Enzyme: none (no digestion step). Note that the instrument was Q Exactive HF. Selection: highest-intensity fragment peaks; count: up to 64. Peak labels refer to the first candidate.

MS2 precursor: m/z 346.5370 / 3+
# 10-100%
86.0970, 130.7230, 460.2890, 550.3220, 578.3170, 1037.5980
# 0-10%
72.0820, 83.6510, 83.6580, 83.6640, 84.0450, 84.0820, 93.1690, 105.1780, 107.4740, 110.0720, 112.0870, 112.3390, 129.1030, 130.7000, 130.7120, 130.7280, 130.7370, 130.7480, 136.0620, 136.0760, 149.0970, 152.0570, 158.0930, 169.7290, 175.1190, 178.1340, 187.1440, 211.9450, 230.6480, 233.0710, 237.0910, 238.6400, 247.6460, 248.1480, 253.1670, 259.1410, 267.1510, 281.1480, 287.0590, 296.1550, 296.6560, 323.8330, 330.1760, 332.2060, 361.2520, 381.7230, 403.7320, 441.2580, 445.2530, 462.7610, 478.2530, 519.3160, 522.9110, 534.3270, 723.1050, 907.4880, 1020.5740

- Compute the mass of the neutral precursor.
  1036.589 Da, i.e. (m/z − 1.00728) × 3.

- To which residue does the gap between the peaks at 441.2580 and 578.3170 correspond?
  The peaks are 137.0590 apart, matching histidine (H) with residue mass 137.0589.

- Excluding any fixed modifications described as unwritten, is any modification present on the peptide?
  Nope.

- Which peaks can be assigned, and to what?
  175.1190 y1 +R | 460.2890 y4 +IAT | 230.6480 y4^2+ | 462.7610 y8^2+ | 441.2580 b4 | 578.3170 b5 +H | 381.7230 b7^2+ +IA | 158.0930 y1-NH3 | 259.1410 y2-NH3 | 330.1760 y3-NH3 | 907.4880 y8-NH3 | 253.1670 b2-NH3 | 281.1480 b5-NH3^2+ | 550.3220 a5 | 1037.5980 precursor | 86.0970 imm L/I | 110.0720 imm H | 112.0870 imm R-NH3

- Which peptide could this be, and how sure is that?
  IRNGHIATR
Certainty: 0.99

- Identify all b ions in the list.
  b4, b5 and b7.

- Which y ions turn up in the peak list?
  y1, y4 and y8.